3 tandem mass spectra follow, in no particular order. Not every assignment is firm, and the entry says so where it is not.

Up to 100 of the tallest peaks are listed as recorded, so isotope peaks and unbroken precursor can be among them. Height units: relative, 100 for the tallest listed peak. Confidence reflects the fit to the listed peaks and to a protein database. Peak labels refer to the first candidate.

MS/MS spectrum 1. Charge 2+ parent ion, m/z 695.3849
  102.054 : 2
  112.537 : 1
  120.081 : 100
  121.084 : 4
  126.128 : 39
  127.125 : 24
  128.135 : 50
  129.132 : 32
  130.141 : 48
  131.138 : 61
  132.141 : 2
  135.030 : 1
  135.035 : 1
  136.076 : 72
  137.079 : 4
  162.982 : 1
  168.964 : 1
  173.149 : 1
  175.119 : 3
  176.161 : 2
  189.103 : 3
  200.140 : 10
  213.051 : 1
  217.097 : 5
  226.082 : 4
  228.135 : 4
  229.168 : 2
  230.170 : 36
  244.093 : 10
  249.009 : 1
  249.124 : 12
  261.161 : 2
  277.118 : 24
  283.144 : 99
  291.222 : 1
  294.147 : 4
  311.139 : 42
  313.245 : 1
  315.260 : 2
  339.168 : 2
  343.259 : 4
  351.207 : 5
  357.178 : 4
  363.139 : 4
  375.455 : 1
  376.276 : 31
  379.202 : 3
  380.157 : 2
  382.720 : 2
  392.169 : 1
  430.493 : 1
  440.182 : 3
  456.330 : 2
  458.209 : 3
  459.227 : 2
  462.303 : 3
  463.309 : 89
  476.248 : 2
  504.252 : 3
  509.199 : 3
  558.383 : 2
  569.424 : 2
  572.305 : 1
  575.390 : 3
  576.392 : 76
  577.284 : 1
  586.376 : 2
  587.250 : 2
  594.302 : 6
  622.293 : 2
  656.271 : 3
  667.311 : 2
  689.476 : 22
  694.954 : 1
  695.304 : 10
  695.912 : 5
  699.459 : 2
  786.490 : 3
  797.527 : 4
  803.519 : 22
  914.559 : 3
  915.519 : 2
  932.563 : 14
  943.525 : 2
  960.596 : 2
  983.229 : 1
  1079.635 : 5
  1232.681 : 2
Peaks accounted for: 376.276 (y1), 463.309 (y2), 576.392 (y3), 689.476 (y4), 803.519 (y5), 932.563 (y6), 1079.635 (y7), 311.139 (b2), 458.209 (b3), 587.250 (b4), 558.383 (y3-H2O), 786.490 (y5-NH3), 914.559 (y6-H2O), 283.144 (a2), 200.140 (internal NL-CO), 226.082 (internal EN-H2O), 228.135 (internal NL), 244.093 (internal EN), 249.124 (internal FE-CO), 277.118 (internal FE), 339.168 (internal ENL-H2O), 357.178 (internal ENL), 440.182 (internal YFE), 102.054 (imm. E), 120.081 (imm. F), 136.076 (imm. Y), 230.170 (intact tag), 126.128 (tag reporter), 127.125 (tag reporter), 128.135 (tag reporter), 129.132 (tag reporter), 130.141 (tag reporter), 131.138 (tag reporter), 121.084 (imm. F 13C), 132.141 (tag reporter 13C), 137.079 (imm. Y 13C)
Candidate: FYFENLLSK[TMT6plex], probability 99%
Calculated mass: 1388.7543 Da
Observed mass: 1388.755 Da
Stretches of unproven order: F1-Y2

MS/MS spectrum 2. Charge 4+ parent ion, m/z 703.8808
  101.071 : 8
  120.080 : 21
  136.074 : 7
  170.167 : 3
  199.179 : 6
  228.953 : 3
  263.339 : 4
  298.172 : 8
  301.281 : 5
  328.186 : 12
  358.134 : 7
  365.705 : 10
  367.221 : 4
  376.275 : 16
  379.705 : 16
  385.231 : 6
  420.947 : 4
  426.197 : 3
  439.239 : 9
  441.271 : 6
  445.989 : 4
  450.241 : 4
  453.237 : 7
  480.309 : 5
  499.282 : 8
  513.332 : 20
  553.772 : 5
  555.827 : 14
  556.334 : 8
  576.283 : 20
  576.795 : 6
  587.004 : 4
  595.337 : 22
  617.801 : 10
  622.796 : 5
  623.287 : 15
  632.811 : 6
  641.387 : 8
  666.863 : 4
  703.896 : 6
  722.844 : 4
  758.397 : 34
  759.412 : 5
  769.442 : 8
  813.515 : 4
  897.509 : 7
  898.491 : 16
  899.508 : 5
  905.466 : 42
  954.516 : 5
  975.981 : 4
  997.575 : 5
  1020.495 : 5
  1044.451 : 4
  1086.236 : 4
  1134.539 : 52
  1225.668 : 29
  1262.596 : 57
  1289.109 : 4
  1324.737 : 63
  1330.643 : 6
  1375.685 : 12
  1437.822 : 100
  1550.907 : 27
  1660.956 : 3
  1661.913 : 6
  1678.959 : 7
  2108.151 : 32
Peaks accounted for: 376.275 (y1), 513.332 (y2), 641.387 (y3), 769.442 (y4), 385.231 (y4++), 898.491 (y5), 499.282 (y6++), 555.827 (y7++), 1225.668 (y8), 1324.737 (y9), 1437.822 (y10), 1550.907 (y11), 1678.959 (y12), 954.516 (y14++), 367.221 (b1), 480.309 (b2), 595.337 (b3), 298.172 (b3++), 758.397 (b4), 379.705 (b4++), 905.466 (b5), 453.237 (b5++), 1020.495 (b6), 1134.539 (b7), 1262.596 (b8), 1375.685 (b9), 1660.956 (y12-H2O), 1661.913 (y12-NH3), 622.796 (b8-H2O++), 623.287 (b8-NH3++), 328.186 (internal IVD), 358.134 (internal N[Deamidated]NQ), 441.271 (internal IIVD), 101.071 (imm. Q), 120.080 (imm. F), 136.074 (imm. Y)
Candidate: [TMT6plex]-HIDYFN[Deamidated]NQIIVDLVEQQHK[TMT6plex], probability 55%; [TMT6plex]-HIDYFNN[Deamidated]QIIVDLVEQQHK[TMT6plex], probability 45%
Observed mass: 2811.494 Da

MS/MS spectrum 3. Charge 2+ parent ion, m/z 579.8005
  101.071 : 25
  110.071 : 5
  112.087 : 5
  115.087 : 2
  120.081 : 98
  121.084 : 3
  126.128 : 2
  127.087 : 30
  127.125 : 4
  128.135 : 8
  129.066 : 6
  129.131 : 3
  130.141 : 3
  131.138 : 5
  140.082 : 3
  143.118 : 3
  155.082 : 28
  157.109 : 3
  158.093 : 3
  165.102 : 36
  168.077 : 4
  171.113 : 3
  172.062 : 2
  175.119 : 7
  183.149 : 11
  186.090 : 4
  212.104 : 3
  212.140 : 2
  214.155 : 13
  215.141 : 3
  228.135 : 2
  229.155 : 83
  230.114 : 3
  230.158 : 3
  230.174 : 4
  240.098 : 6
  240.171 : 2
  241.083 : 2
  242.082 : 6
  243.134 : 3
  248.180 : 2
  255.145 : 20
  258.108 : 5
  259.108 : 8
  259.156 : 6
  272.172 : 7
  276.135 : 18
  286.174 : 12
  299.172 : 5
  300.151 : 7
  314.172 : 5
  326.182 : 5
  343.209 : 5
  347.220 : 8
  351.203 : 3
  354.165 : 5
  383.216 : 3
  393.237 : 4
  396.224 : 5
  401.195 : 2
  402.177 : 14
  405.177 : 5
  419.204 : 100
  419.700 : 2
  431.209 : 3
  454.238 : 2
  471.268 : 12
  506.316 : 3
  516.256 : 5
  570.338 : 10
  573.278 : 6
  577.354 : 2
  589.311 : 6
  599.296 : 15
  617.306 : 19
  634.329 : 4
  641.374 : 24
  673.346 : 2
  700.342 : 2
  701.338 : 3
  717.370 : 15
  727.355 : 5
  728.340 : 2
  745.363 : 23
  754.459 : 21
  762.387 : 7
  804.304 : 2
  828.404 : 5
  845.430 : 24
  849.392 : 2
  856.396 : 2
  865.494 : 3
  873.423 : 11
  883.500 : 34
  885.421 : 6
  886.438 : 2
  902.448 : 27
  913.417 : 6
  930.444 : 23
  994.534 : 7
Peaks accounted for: 229.155 (y2), 286.174 (y3), 419.204 (b3), 516.256 (b4), 617.306 (b5), 745.363 (b6), 873.423 (b7), 930.444 (b8), 396.224 (y4-H2O), 401.195 (b3-H2O), 402.177 (b3-NH3), 599.296 (b5-H2O), 300.151 (b5-H2O++), 727.355 (b6-H2O), 728.340 (b6-NH3), 856.396 (b7-NH3), 913.417 (b8-NH3), 589.311 (a5), 717.370 (a6), 845.430 (a7), 902.448 (a8), 127.087 (internal GP-CO), 155.082 (internal GP), 212.104 (internal TQ-H2O), 230.114 (internal TQ), 101.071 (imm. Q), 112.087 (imm. R-NH3), 120.081 (imm. F), 126.128 (tag reporter), 127.125 (tag reporter), 128.135 (tag reporter), 129.131 (tag reporter), 130.141 (tag reporter), 131.138 (tag reporter), 121.084 (imm. F 13C), 230.158 (y2 13C)
Candidate: RFDPTQQGPI, probability 99%
Calculated mass: 1157.5829 Da
Observed mass: 1157.586 Da
Stretches of unproven order: R1-D3, P9-I10

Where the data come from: The sample was taken from Mus musculus. The digesting enzyme was trypsin. The instrument used was LTQ Orbitrap Velos. Note that fragments of known charge are reported as if singly charged.